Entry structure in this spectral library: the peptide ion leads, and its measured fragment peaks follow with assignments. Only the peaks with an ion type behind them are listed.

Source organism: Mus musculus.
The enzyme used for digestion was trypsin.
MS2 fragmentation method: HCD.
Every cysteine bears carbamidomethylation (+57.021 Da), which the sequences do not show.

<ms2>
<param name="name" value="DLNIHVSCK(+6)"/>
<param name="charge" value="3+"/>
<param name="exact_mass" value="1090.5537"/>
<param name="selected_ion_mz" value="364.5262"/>
<peak_mz>86.0974 87.0561 88.0403 110.0720 133.0437 135.1231 136.1070 153.1337 187.1081 200.1400 201.1241 201.1408 209.1407 211.1089 228.1347 229.1193 237.1349 248.0702 251.1507 295.1544 313.1642 318.6662 375.2117 400.1967 423.7177 432.2306 481.2537 499.2656 636.3245</peak_mz>
<ab>92 5 33 46 6 27 11 20 11 36 100 4 11 6 6 4 14 6 6 3 14 38 5 41 6 5 3 26 24</ab>
<ann>"immonium L/I" "immonium N" "a1" "immonium H" "immonium C(cam)" "y1-18" "y1-17" "y1" "int. VS" "int. LN-28" "a2" "int. LN-28 M+1" "int. HV-28" "b2-18" "int. LN" "b2" "int. HV" "int. SC" "int. IH" "y2-18" "y2" "y5^2" "y6^2" "y3" "y7-17^2" "y7^2" "y4-18" "y4" "y5"</ann>
</ms2>
ID confidence: 99%